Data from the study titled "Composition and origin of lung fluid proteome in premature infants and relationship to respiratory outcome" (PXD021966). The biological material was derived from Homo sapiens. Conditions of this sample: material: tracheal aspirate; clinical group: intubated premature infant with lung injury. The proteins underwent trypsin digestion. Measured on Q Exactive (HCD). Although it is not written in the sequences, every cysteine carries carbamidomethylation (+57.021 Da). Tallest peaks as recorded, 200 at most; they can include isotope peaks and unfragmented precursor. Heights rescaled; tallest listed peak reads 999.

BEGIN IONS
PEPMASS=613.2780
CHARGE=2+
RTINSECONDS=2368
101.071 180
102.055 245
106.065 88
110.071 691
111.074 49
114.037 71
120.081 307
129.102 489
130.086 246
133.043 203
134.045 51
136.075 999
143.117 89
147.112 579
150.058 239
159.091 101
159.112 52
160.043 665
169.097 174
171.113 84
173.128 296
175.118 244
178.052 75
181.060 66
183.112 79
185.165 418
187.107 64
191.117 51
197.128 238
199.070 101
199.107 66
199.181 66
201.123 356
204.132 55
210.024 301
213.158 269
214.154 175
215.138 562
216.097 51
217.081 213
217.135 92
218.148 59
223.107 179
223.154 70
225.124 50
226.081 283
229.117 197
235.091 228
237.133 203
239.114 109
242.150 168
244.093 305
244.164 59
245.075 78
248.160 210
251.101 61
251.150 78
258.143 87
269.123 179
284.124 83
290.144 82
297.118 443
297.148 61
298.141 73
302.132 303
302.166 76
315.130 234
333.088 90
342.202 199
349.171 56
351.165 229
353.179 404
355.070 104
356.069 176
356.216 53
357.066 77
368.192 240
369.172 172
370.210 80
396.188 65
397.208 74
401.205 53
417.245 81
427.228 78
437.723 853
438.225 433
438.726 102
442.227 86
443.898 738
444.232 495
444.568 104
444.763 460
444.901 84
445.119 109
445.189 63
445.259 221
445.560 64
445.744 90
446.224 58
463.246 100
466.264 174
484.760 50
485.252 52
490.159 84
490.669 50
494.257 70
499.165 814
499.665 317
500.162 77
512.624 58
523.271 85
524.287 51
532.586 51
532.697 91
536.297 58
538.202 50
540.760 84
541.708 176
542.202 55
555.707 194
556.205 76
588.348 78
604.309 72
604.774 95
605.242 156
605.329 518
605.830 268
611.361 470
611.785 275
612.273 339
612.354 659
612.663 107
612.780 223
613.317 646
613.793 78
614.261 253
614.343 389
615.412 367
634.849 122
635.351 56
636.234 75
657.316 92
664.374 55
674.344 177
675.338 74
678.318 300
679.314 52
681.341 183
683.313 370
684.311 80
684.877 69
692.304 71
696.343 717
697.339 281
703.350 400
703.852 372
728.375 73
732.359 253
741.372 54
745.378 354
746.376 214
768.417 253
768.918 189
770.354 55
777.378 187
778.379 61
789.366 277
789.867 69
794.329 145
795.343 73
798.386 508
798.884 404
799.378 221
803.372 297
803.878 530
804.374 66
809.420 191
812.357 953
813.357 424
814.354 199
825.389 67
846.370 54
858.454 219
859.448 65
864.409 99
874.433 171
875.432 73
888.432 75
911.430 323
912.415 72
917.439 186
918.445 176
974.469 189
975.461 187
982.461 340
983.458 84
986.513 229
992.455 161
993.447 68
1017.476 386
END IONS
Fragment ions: y(1) +K at 147.112, y(2) +T at 248.160, y(5) +CFQ at 683.313, y(6) +E at 812.357, y(7) +V at 911.430, y(8) +A at 982.461, b(2) +EN at 244.093, b(3) +A at 315.130, y(1)-H2O at 129.102, y(1)-NH3 at 130.086, y(6)-NH3 at 795.343, b(2)-H2O at 226.081, b(3)-H2O at 297.118, b(4)-H2O at 396.188, a(1) at 102.055, a(2) at 216.097, p-NH3^2 at 604.774, imm(Q) at 101.071, imm(F) at 120.081, imm(C(cam)) at 133.043, imm(C(cam))+i at 134.045, y(5)+i at 684.311, y(6)+i at 813.357, y(6)+2i at 814.354, y(8)+i at 983.458
Possible peptides:
- ENAVECFQTK: 99%
Mods: only the fixed ones; Molecular formula: C51H80N14O19S; Calculated mass: 1224.5445 Da; Precursor mass error: -2.5 ppm; Share of listed intensity explained: 17%; Bond coverage: 6 of 9; From protein: Alpha-fetoprotein (AFP, P02771); Location: 196-205; Taxon: Homo sapiens; Order not shown by the fragments: E1-N2, C6-Q8